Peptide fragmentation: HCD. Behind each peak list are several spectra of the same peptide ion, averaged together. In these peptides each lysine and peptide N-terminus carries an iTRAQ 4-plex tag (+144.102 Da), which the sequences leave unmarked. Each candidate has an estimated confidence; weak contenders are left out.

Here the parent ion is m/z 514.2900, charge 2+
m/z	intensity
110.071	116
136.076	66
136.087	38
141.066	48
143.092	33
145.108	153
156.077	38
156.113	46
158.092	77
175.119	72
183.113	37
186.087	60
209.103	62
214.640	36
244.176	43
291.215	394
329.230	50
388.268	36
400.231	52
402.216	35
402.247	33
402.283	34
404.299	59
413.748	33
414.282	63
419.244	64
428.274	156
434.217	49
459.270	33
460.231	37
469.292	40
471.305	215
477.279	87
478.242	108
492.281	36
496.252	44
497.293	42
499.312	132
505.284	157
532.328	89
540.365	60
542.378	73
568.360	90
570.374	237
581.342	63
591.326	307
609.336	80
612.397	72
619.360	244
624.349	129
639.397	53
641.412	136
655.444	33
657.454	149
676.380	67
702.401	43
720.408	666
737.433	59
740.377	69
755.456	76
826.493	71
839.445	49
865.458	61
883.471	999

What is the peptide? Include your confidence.
1. YTSLMLR (confident)

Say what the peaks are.
175.119 -> y1, 419.244 -> y3, 532.328 -> y4, 619.360 -> y5, 720.408 -> y6, 496.252 -> b3, 609.336 -> b4, 740.377 -> b5, 158.092 -> y1-NH3, 402.216 -> y3-NH3, 702.401 -> y6-H2O, 478.242 -> b3-H2O, 591.326 -> b4-H2O, 581.342 -> a4, 505.284 -> parent-H2O++, 136.076 -> imm(Y), 145.108 -> intact tag

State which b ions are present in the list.
b3, b4 and b5.

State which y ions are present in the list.
y1, y3, y4, y5 and y6.